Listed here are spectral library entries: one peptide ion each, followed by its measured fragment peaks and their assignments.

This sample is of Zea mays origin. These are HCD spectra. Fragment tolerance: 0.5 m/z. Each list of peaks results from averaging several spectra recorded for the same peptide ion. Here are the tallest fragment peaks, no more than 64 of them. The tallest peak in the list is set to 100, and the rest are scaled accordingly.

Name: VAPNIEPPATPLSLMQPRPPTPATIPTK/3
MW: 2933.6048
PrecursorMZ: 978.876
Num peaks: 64
229.2 2
266.2 1
280.3 3 y5++
297.2 4
323.2 3
325.3 13
326.2 2
345.3 12 y3
368.3 2
436.3 1
437.3 2
438.3 1
454.3 16 y9-H2O++
455.3 3
458.4 1 y4
467.4 2
478.4 3 b5-NH3
495.4 3 b5
496.3 1
525.4 3
551.4 1
596.5 2
607.4 2 b6-NH3
624.5 4 b6
625.4 1 b6 isotope
820.6 1
922.6 2
927.7 4
973.4 12
974.3 4
984.4 10
985.2 3
1022.7 2 y10
1023.9 4 y19++
1024.7 1
1037.7 1
1059.5 3 y20++
1092.5 4
1107.9 11 y21++
1108.8 5
1134.5 4
1147.5 9 y22-H2O++
1148.3 5
1156.5 100 y22++
1157.3 46
1158.8 1
1211.9 7 y23-H2O++
1212.7 3
1213.5 1
1221.0 7 y23++
1221.8 3
1258.8 1
1275.8 6 y12
1276.9 4 y12 isotope
1278.0 3
1403.9 2 y13
1404.9 1 y13 isotope
1535.0 2 y14
1535.9 2 y14 isotope
1601.0 1
1735.1 1 y16
1945.0 3 y18
1946.0 3 y18 isotope
1966.9 1
Posterior probability: 99%